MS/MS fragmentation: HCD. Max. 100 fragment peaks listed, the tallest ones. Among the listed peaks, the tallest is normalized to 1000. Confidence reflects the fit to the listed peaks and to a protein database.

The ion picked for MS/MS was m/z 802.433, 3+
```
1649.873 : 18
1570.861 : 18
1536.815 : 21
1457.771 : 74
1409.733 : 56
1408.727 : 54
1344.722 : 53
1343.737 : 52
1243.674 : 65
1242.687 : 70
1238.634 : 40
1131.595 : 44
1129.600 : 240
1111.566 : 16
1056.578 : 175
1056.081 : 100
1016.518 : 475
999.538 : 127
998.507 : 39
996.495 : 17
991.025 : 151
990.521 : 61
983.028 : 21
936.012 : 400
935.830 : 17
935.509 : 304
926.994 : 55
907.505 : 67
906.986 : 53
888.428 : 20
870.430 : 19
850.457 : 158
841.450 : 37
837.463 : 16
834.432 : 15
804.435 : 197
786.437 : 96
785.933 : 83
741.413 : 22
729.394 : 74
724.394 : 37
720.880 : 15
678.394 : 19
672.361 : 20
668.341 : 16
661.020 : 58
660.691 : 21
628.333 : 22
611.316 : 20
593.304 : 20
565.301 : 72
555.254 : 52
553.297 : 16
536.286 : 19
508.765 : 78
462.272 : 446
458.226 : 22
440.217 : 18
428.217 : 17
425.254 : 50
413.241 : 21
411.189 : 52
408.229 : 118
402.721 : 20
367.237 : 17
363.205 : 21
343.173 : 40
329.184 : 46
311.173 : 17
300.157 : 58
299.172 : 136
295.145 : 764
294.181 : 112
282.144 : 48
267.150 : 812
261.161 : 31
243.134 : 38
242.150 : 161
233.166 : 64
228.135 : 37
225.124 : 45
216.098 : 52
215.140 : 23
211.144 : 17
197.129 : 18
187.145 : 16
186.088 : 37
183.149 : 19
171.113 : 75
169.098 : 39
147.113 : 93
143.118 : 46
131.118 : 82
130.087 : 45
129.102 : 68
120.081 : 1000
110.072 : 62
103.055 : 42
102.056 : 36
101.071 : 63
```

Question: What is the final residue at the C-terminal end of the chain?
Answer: Lysine (K).

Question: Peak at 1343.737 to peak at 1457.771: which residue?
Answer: Gap 114.034: asparagine (N), residue mass 114.043.

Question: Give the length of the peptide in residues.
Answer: 21 residues.

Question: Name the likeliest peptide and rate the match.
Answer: FFLQGIQ[+0.9840]LNTILPDARDPAFK
Est. probability: 99%

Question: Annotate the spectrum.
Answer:
101.071,immonium Q
120.081,immonium F
129.102,y_1-H2O+
130.087,y_1-NH3+
143.118,int. GI-CO
147.113,y_1+
169.098,int. PA
171.113,int. GI
183.149,int. LP-CO
186.088,int. QG
187.145,int. TI-CO
197.129,int. TI-H2O
211.144,int. LP
215.140,int. TI
216.098,int. NT
228.135,int. LN
233.166,int. FL-CO
242.150,int. LQ
243.134,int. IQ[+0.9840]
261.161,int. FL
267.150,a_2+
294.181,y_2+
295.145,b_2+
299.172,int. LQG
300.157,int. GIQ[+0.9840]
311.173,int. LNT-H2O
329.184,int. LNT
343.173,int. DAR
402.721,y_7++
408.229,b_3+
413.241,int. GIQ[+0.9840]L
428.217,int. QGIQ[+0.9840]
458.226,int. Q[+0.9840]LNT
462.272,y_4+
508.765,y_9++
536.286,b_4+
555.254,int. PDARD
565.301,y_10++
593.304,b_5+
720.880,y_13-NH3++
729.394,y_13++
785.933,y_14++
786.437,y_7-H2O+
804.435,y_7+
841.450,y_15-H2O++
850.457,y_15++
926.994,y_17-NH3++
935.509,y_17++
936.012,y_17++ iso1
990.521,y_18-H2O++
991.025,y_18-NH3++
998.507,y_9-H2O+
999.538,y_18++
1016.518,y_9+
1056.081,y_19++
1056.578,y_19++ iso1
1129.600,y_10+
1242.687,y_11+
1343.737,y_12+
1457.771,y_13+
1570.861,y_14+